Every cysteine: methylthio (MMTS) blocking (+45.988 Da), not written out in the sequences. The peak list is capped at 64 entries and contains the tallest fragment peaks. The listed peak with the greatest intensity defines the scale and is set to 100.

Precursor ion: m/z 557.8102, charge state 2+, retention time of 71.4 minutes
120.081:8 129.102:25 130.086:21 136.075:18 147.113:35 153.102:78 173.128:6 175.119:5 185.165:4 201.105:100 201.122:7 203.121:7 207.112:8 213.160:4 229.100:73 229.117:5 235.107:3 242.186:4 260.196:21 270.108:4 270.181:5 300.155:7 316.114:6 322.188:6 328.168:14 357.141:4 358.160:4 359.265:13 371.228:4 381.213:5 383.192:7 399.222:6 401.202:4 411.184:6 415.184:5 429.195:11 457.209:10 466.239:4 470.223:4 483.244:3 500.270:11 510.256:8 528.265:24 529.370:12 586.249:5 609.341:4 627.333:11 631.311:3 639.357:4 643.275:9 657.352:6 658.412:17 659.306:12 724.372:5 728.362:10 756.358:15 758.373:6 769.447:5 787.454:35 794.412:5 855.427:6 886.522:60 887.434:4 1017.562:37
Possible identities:
1. PMVEEGLVIK (confident)
PTMs: none; Calculated monoisotopic mass: 1113.6104 Da; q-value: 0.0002; From protein: Lipoyl-binding domain-containing protein (AXG93_2210s1080, A0A176VWN7); Location: 222-231; Protein's organism: Marchantia polymorpha; Precursor neutral mass: 1113.606 Da; Residues whose order the peaks leave open: none
Ions assigned:
ion	m/z
y1 +K	147.11
y2 +I	260.20
y3 +V	359.27
y5 +GL	529.37
y6 +E	658.41
y7 +E	787.45
y8 +V	886.52
y9 +M	1017.56
b2 +PM	229.10
b3 +V	328.17
b4 +E	457.21
b5 +E	586.25
b6 +G	643.28
b7 +L	756.36
b8 +V	855.43
y1-H2O	129.10
y1-NH3	130.09
y2-H2O	242.19
y7-H2O	769.45
a2	201.11
a7	728.36
LV-CO internal	185.17
VE-CO internal	201.12
LV internal	213.16
VE internal	229.12
GLV internal	270.18
EGL internal	300.16
EEG internal	316.11
VEE internal	358.16
EGLV internal	399.22
VEEG internal	415.18
EEGL internal	429.20

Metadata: Origin (species): Marchantia polymorpha. The peptides result from digestion with trypsin. MS instrument: Orbitrap Exploris 480 | fragmentation: HCD.